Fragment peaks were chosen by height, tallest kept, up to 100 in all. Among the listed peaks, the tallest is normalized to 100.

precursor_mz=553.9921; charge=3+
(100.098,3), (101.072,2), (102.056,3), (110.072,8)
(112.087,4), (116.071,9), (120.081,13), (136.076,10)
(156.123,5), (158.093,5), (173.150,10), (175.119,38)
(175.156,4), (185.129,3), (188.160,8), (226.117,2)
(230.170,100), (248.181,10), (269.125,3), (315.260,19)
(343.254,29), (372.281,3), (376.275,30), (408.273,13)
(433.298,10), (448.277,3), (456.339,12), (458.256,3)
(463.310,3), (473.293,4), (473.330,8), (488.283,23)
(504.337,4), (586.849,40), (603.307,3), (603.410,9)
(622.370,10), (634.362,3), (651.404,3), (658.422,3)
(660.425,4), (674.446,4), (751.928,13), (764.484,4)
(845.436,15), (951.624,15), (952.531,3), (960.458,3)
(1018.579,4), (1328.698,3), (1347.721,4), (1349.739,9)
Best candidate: (tmt)-IK(tmt)DLEDALQ(deam)R 0.98
Modifications: a TMT 6/10/11-plex tag on the N-terminus, a TMT 6/10/11-plex tag on K2 and deamidation on Q9; Calculated mass: 1658.9609 Da; Precursor error: -3.9 ppm; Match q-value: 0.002
Matched peaks: {"y1+": 175.119, "y4+": 488.283, "y5+": 603.307, "y7+": 845.436, "y8+": 960.458, "b1+": 343.254, "b3++": 408.273, "b6++": 586.849, "b7++": 622.370, "y1-NH3+": 158.093, "a1+": 315.260, "immonium E": 102.056, "immonium R-NH3": 112.087, "cleaved tag": 230.170}

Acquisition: Taxon: Danio rerio. Sample details: material: testis; time: 21 days exposure. The digest was prepared with trypsin. These spectra were measured on Q Exactive.